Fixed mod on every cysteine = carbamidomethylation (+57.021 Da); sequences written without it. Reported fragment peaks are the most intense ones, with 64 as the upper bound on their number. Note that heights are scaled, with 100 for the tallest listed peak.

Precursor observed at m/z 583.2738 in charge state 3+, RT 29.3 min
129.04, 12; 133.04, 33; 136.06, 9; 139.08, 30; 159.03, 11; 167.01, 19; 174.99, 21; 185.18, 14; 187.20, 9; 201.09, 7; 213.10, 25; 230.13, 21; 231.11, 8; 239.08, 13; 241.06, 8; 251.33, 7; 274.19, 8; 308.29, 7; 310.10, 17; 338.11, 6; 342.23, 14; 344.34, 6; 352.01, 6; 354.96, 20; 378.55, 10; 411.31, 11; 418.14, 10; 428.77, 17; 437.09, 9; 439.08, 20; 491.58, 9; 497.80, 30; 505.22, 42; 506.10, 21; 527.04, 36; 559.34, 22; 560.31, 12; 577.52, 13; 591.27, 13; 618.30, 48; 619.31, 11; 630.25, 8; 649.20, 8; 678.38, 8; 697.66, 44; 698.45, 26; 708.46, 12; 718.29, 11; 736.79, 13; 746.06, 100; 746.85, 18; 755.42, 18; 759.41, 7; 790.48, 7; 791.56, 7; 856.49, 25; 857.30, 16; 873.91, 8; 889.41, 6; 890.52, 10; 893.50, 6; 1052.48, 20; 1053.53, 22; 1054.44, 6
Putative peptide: CPPPDEPVTHLSGGER
Confidence: 99%
Modifications: only the fixed ones; Calculated mass: 1746.7995 Da; Precursor mass error: +0.0 ppm; Precursor neutral mass: 1746.800 Da
Ion assignments: 133.04 a(1) | 174.99 y(1) | 230.13 a(2) | 354.96 b(3) | 418.14 y(4) | 428.77 y(8)++ | 505.22 y(5) | 527.04 y(10)++ | 577.52 precursor-H2O+++ | 591.27 y(11)++ | 618.30 y(6) | 619.31 y(6) isotope | 649.20 y(12)++ | 697.66 y(13)++ | 746.06 y(14)++ | 755.42 y(7) | 856.49 y(8) | 857.30 y(8) isotope | 1052.48 y(10)

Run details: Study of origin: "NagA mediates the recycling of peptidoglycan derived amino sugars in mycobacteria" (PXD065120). The analysed material came from Mycolicibacterium smegmatis. The sample: material: whole cells; medium: Middlebrook 7H9; time: mid-exponential phase (OD600 0.8); genotype: nagA deletion mutant. The digest was prepared with trypsin. The data come from Orbitrap Fusion. Expect fragment mass errors of up to 0.5 m/z.